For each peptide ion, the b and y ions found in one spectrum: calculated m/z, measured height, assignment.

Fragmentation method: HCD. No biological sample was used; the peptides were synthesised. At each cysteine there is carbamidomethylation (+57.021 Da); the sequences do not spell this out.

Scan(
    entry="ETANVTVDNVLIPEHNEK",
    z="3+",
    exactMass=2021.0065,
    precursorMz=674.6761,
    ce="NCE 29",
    peak_mz=np.array([753.353, 866.437, 979.521, 377.180, 527.257, 654.333, 703.867, 231.098, 390.198, 515.246, 1043.500, 1307.659, 416.178, 433.722, 656.300, 803.925, 944.432, 1078.589, 147.113, 596.820, 860.947, 896.465, 1192.632, 616.294, 715.362, 830.389]),
    intensity=np.array([100, 20, 20, 18, 10, 5, 5, 4, 4, 4, 4, 4, 3, 3, 3, 3, 3, 3, 2, 2, 2, 2, 2, 1, 1, 1]),
    ann=["y(6)+", "y(7)+", "y(8)+", "y(6)++", "y(4)+", "y(11)++", "y(12)++", "b(2)+", "y(3)+", "b(5)+", "b(10)+", "y(11)+", "b(4)+", "y(7)++", "y(5)+", "y(14)++", "b(9)+", "y(9)+", "y(1)+", "y(10)++", "y(15)++", "y(16)++", "y(10)+", "b(6)+", "b(7)+", "b(8)+"]
)

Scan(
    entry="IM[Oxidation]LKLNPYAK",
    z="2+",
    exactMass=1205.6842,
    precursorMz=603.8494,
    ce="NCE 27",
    peak_mz=np.array([946.572, 478.266, 547.307, 261.127, 833.488, 729.433, 147.113, 218.150, 473.790, 374.211, 1093.607, 1060.586, 989.549, 381.213, 417.248, 495.278, 826.486]),
    intensity=np.array([100, 54, 53, 49, 34, 20, 13, 12, 12, 11, 10, 8, 5, 4, 1, 1, 1]),
    ann=["y(8)+", "y(4)+", "y(9)++", "b(2)+", "y(7)+", "b(6)+", "y(1)+", "y(2)+", "y(8)++", "b(3)+", "y(9)+", "b(9)+", "b(8)+", "y(3)+", "y(7)++", "b(8)++", "b(7)+"]
)

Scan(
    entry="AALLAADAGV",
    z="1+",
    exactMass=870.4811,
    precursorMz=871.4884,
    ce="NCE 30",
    peak_mz=np.array([256.166, 369.250, 440.287, 626.351, 511.324, 503.246, 697.388, 246.145, 432.209, 143.081, 361.172, 754.409, 175.108, 616.330, 118.086]),
    intensity=np.array([100, 62, 61, 30, 24, 11, 11, 9, 6, 5, 5, 5, 4, 4, 2]),
    ann=["b(3)+", "b(4)+", "b(5)+", "b(7)+", "b(6)+", "y(6)+", "b(8)+", "y(3)+", "y(5)+", "b(2)+", "y(4)+", "b(9)+", "y(2)+", "y(7)+", "y(1)+"]
)

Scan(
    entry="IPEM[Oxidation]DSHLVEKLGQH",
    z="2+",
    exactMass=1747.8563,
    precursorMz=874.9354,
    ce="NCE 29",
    peak_mz=np.array([818.393, 156.077, 341.157, 810.447, 454.241, 711.378, 582.336, 797.401, 923.531, 826.340, 1147.622, 705.346, 769.867, 1038.492, 1060.590, 939.424, 1167.535, 211.144, 602.249, 1262.649, 1593.794, 1295.630, 284.135, 340.187, 574.315, 648.319, 1408.714, 487.222, 584.271, 689.281, 704.861, 733.371, 1409.684, 1465.736, 1538.727]),
    intensity=np.array([100, 76, 31, 24, 22, 22, 19, 19, 17, 15, 15, 14, 14, 14, 14, 10, 10, 8, 8, 8, 8, 7, 5, 5, 5, 5, 5, 3, 3, 3, 3, 3, 3, 3, 3]),
    ann=["y(14)++", "y(1)+", "y(3)+", "y(7)+", "y(4)+", "y(6)+", "y(5)+", "b(14)++", "y(8)+", "b(7)+", "y(10)+", "y(12)++", "y(13)++", "b(9)+", "y(9)+", "b(8)+", "b(10)+", "b(2)+", "b(5)+", "y(11)+", "b(14)+", "b(11)+", "y(2)+", "b(3)+", "y(10)++", "b(11)++", "b(12)+", "b(4)+", "b(10)++", "b(6)+", "b(12)++", "b(13)++", "y(12)+", "b(13)+", "y(13)+"]
)

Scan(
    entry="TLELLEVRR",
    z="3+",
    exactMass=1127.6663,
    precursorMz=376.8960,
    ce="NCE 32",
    peak_mz=np.array([457.775, 215.139, 393.253, 175.119, 514.317, 215.648, 336.711, 559.331, 672.415, 430.288, 280.169, 331.220, 785.499, 344.182]),
    intensity=np.array([100, 62, 48, 42, 27, 19, 19, 11, 11, 8, 3, 2, 2, 1]),
    ann=["y(7)++", "b(2)+", "y(6)++", "y(1)+", "y(8)++", "y(3)++", "y(5)++", "y(4)+", "y(5)+", "y(3)+", "y(4)++", "y(2)+", "y(6)+", "b(3)+"]
)

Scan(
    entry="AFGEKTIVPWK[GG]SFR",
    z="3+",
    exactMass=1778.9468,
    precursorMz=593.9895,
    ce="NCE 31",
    peak_mz=np.array([467.748, 934.489, 747.404, 846.472, 651.357, 837.437, 409.219, 634.320, 781.428, 219.113, 1033.558, 175.119, 419.222, 533.272, 517.283, 276.134, 322.187, 405.177, 688.396, 1146.642, 1247.690, 326.182, 423.740]),
    intensity=np.array([100, 81, 33, 31, 29, 25, 15, 12, 8, 7, 5, 4, 4, 4, 3, 2, 2, 2, 2, 2, 2, 1, 1]),
    ann=["y(6)++", "y(6)+", "b(7)+", "b(8)+", "y(4)+", "y(5)+", "y(3)+", "b(6)+", "y(12)++", "b(2)+", "y(7)+", "y(1)+", "y(5)++", "b(5)+", "y(7)++", "b(3)+", "y(2)+", "b(4)+", "y(10)++", "y(8)+", "y(9)+", "y(4)++", "b(8)++"]
)

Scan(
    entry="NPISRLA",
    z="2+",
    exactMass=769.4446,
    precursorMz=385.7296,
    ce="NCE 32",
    peak_mz=np.array([446.272, 559.356, 328.708, 359.240, 656.409, 325.187, 203.139, 212.103]),
    intensity=np.array([100, 72, 34, 17, 17, 10, 7, 3]),
    ann=["y(4)+", "y(5)+", "y(6)++", "y(3)+", "y(6)+", "b(3)+", "y(2)+", "b(2)+"]
)

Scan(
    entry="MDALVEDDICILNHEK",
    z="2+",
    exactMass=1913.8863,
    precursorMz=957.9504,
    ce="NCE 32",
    peak_mz=np.array([318.112, 1385.637, 247.075, 431.196, 1484.705, 913.456, 1256.594, 527.257, 640.341, 413.214, 1026.540, 1141.567, 753.425, 530.264, 693.322, 742.856, 799.398, 834.917, 889.361, 147.113, 276.155, 628.801, 659.307, 1597.789, 1002.445, 1668.826]),
    intensity=np.array([100, 44, 34, 26, 25, 21, 20, 18, 18, 13, 11, 11, 7, 6, 4, 4, 3, 3, 3, 2, 2, 2, 2, 2, 1, 1]),
    ann=["b(3)+", "y(11)+", "b(2)+", "b(4)+", "y(12)+", "y(7)+", "y(10)+", "y(4)+", "y(5)+", "y(3)+", "y(8)+", "y(9)+", "y(6)+", "b(5)+", "y(11)++", "y(12)++", "y(13)++", "y(14)++", "b(8)+", "y(1)+", "y(2)+", "y(10)++", "b(6)+", "y(13)+", "b(9)+", "y(14)+"]
)

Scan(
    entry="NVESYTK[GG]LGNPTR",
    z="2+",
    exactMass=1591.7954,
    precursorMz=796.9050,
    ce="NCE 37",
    peak_mz=np.array([544.284, 1250.649, 657.368, 1000.553, 1379.691, 214.119, 373.219, 899.506, 1163.617, 343.161, 175.119, 487.262, 430.193, 500.780, 276.167, 450.257, 694.304, 739.884]),
    intensity=np.array([100, 95, 86, 84, 78, 71, 54, 52, 48, 25, 18, 16, 7, 5, 3, 2, 2, 2]),
    ann=["y(5)+", "y(10)+", "y(6)+", "y(8)+", "y(11)+", "b(2)+", "y(3)+", "y(7)+", "y(9)+", "b(3)+", "y(1)+", "y(4)+", "b(4)+", "y(8)++", "y(2)+", "y(7)++", "b(6)+", "y(12)++"]
)

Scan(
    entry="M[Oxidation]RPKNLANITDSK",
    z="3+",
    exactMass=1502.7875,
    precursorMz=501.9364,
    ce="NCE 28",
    peak_mz=np.array([678.883, 635.832, 234.145, 147.113, 488.259, 552.306, 600.833, 431.237, 677.346, 748.384, 450.219, 414.231, 304.144, 529.292, 563.304, 378.713, 401.197, 322.171, 349.172, 471.253, 527.795, 643.334, 679.348, 827.456, 861.468]),
    intensity=np.array([100, 88, 85, 69, 62, 62, 50, 46, 46, 31, 23, 19, 15, 15, 15, 12, 12, 8, 8, 8, 8, 8, 8, 8, 4]),
    ann=["y(12)++", "b(11)++", "y(2)+", "y(1)+", "y(9)++", "y(10)++", "y(11)++", "y(8)++", "y(6)+", "y(7)+", "y(4)+", "b(7)++", "b(2)+", "b(4)+", "y(5)+", "b(6)++", "b(3)+", "b(5)++", "y(3)+", "b(8)++", "b(9)++", "b(5)+", "b(12)++", "b(7)+", "y(8)+"]
)